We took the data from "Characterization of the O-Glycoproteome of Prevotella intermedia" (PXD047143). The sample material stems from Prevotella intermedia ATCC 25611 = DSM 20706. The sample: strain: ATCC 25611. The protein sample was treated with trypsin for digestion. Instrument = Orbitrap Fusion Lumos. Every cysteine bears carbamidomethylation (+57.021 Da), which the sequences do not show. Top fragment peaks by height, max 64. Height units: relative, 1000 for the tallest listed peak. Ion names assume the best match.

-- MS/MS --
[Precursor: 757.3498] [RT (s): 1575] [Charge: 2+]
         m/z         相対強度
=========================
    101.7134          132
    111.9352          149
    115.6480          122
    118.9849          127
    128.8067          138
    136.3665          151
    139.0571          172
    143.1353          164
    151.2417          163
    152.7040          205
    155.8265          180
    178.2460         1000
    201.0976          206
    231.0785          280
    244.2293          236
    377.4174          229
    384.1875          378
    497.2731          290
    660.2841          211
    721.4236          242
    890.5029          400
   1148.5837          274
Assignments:
890.5029  y7
1148.5837  y9 +EE
231.0785  b2-CH4SO
What it could be:
- M(+15.99)M(+15.99)AEEPELFKEK, probability 0.60